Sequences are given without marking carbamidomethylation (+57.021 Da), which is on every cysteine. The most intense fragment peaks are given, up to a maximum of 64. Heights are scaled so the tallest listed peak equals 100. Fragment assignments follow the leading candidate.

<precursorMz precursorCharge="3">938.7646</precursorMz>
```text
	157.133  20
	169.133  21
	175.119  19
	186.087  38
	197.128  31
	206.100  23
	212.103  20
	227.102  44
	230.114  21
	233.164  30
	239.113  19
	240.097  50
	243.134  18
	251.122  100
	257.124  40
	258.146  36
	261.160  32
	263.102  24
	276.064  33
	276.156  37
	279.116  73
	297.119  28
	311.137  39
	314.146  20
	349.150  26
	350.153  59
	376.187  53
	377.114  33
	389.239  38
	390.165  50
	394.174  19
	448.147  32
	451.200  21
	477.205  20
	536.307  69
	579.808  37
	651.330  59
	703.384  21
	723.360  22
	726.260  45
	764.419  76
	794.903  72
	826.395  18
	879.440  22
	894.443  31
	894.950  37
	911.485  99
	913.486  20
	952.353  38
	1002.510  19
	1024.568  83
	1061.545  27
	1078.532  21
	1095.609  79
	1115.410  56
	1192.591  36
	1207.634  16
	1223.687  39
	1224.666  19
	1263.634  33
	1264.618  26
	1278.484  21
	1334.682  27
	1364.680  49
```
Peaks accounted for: y2 at 276.156, y3 at 389.239, y4 at 536.307, y5 at 651.330, y6 at 764.419, y7 at 911.485, y8 at 1024.568, y9 at 1095.609, b2 at 279.116, b3 at 350.153, b4 at 451.200, b6 at 726.260, b8 at 952.353, b9 at 1115.410, b10 at 1278.484, y2-H2O at 258.146, y11-NH3 at 1334.682, a2 at 251.122, GQ internal at 186.087, PE internal at 227.102, LF-CO internal at 233.164, LE internal at 243.134, QQ internal at 257.124, LF internal at 261.160, DF internal at 263.102, CD internal at 276.064, GQQ internal at 314.146, YGQ internal at 349.150, FLD internal at 376.187, TCD internal at 377.114, PEY internal at 390.165, ATCD internal at 448.147, YGQQ internal at 477.205
What it could be: {"MFATCDPEYYGQQQALFLDFLEK": 0.99}
Modifications: only the fixed ones; Formula: C129H184N28O39S2; Monoisotopic mass: 2813.2717 Da; Share of listed intensity explained: 63%; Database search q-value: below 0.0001; Organism: Ruegeria pomeroyi; Residues whose order the peaks leave open: M1-F2, C5-D6, P7-E8, G11-Q14, E22-K23

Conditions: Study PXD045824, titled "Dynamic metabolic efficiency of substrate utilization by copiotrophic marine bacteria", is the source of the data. Species listed for the study: Alteromonas macleodii and Ruegeria pomeroyi DSS-3. Experimental condition: strain: DSS-3; material: cells; medium: acetate. The digest was prepared with trypsin. Instrument | Orbitrap Fusion.